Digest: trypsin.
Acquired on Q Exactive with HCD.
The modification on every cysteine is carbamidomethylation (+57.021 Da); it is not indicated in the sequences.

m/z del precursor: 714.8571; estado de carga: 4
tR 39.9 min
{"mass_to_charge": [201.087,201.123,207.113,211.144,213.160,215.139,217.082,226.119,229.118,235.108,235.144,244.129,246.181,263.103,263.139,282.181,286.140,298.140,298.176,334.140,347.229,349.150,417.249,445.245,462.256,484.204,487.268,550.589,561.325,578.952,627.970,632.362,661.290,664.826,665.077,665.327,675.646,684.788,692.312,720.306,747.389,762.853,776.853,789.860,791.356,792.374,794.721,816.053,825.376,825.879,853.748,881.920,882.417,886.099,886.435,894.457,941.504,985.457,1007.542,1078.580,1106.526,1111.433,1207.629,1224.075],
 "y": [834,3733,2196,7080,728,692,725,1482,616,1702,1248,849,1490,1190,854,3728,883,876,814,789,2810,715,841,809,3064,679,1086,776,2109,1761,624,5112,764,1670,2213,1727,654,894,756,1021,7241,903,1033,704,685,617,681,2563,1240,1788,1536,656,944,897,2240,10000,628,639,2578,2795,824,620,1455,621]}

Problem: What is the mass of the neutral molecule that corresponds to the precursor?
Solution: The calculation (m/z − 1.00728) × 4 returns 2855.399 Da.

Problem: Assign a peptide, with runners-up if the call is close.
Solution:
  SLPLAYNKDM[Oxidation]QEDKEAIFDAVDTVK | very strong, 99%

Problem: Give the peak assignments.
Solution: {"201.087": "int EA", "201.123": "b2", "207.113": "int AY-CO", "211.144": "int LP", "217.082": "int DT", "235.108": "int AY", "244.129": "int KD", "246.181": "y2", "263.103": "int FD", "282.181": "int PLA", "286.140": "int DAV", "298.176": "b3", "334.140": "int FDA", "347.229": "y3", "349.150": "int AYN", "445.245": "int PLAY", "462.256": "y4", "561.325": "y5", "632.362": "y6", "664.826": "y23^4+", "665.077": "y23^4+ M+1", "665.327": "y23^4+ M+2", "747.389": "y7", "792.374": "y20^3+", "816.053": "y21^3+", "853.748": "y22^3+", "886.099": "y23^3+", "886.435": "y23^3+ M+1", "894.457": "y8", "985.457": "y17^2+", "1007.542": "y9", "1078.580": "y10", "1106.526": "y19^2+", "1207.629": "y11"}